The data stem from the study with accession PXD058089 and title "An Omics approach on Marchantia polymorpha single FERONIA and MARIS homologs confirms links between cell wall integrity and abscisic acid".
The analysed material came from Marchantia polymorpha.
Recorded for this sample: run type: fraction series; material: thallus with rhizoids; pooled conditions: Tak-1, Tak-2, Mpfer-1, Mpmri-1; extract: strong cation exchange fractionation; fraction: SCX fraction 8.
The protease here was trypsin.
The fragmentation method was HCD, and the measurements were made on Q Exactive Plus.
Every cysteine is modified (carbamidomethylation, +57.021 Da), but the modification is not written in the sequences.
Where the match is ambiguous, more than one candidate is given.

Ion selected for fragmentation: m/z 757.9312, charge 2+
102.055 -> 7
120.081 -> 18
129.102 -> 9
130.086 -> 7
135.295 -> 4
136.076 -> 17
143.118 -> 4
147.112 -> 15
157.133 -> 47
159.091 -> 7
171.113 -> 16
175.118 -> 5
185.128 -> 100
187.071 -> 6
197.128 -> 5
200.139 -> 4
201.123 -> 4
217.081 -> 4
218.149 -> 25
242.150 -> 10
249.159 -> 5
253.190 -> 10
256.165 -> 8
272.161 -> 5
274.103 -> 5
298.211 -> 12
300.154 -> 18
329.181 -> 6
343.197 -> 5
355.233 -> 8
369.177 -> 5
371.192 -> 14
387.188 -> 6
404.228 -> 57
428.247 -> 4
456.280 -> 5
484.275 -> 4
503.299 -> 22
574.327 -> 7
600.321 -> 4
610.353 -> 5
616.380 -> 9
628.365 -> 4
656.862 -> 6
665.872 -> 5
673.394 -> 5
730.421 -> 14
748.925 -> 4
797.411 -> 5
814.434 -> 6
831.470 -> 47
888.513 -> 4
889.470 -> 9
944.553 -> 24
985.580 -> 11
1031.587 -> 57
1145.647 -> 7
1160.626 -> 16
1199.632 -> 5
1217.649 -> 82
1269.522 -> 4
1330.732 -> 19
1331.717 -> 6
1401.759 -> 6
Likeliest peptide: LALGESLTNLVWAK
Probability: 99%
Elemental formula: C70H115N17O20 | Backbone bonds with an ion: 13 of 13 | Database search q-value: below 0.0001 | Protein: phosphoribosylformylglycinamidine synthase (AXG93_2015s1190, A0A176W4C9) | Organism: Marchantia polymorpha | Measured neutral mass: 1513.848 Da | Order not fixed by the main ion series: none
Assigned peaks:
102.055,imm(E)
129.102,y1-H2O
130.086,y1-NH3
143.118,int. LG-CO
147.112,y1
157.133,a2
159.091,imm(W)
171.113,int. LG
185.128,b2
187.071,int. GE
200.139,y2-H2O
201.123,y2-NH3
217.081,int. ES
218.149,y2
242.150,int. ALG
274.103,int. GES
298.211,b3
300.154,int. LGE
329.181,int. LTN
355.233,b4
371.192,int. ALGE
387.188,int. LGES
404.228,y3
428.247,int. TNLV
456.280,a5
484.275,b5
503.299,y4
600.321,y11-H2O++
616.380,y5
656.862,y12-H2O++
665.872,y12++
730.421,y6
748.925,parent-H2O++
831.470,y7
944.553,y8
1031.587,y9
1160.626,y10
1199.632,y11-H2O
1217.649,y11
1330.732,y12
1401.759,y13